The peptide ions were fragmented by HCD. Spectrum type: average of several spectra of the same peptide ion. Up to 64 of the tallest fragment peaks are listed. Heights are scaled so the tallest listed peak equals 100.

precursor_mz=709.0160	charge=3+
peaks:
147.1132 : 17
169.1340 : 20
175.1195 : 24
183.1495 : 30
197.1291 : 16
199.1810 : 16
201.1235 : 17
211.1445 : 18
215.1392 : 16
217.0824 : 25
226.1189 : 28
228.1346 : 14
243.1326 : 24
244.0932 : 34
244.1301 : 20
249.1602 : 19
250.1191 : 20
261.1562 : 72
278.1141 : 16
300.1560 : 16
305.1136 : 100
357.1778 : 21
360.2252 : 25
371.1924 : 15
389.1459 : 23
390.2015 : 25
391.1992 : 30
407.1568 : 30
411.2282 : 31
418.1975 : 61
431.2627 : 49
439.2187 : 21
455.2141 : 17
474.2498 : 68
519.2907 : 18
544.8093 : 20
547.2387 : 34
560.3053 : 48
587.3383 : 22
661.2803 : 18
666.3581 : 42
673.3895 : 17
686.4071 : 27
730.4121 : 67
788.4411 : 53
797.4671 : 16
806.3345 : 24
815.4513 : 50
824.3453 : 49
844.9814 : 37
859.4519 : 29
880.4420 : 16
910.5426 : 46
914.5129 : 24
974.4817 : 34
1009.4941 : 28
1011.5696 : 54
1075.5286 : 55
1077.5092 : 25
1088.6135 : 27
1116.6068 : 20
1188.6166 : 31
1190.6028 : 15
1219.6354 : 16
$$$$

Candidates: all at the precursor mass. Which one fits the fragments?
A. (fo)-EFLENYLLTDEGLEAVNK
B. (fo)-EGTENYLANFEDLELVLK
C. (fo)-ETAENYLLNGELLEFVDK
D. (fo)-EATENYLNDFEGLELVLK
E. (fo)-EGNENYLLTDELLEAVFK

(A)
Matches among the b and y ions: 16 for A, 2 for B, 1 for C, 1 for D and 2 for E.

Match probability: 99%
Assignments: 147.1132 y1 +K; 261.1562 y2 +N; 360.2252 y3 +V; 431.2627 y4 +A; 560.3053 y5 +E; 673.3895 y6 +L; 730.4121 y7 +G; 859.4519 y8 +E; 974.4817 y9 +D; 1075.5286 y10 +T; 1188.6166 y11 +L; 305.1136 b2 +(fo)-EF; 418.1975 b3 +L; 547.2387 b4 +E; 661.2803 b5 +N; 824.3453 b6 +Y; 244.1301 y2-NH3; 806.3345 b6-H2O; 390.2015 a3; 197.1291 internal LT-H2O; 215.1392 internal LT; 217.0824 internal TD; 243.1326 internal LE; 244.0932 internal EN; 250.1191 internal NY-CO; 278.1141 internal NY; 300.1560 internal EGL; 357.1778 internal LEN; 371.1924 internal GLEA; 389.1459 internal ENY-H2O; 391.1992 internal NYL; 407.1568 internal ENY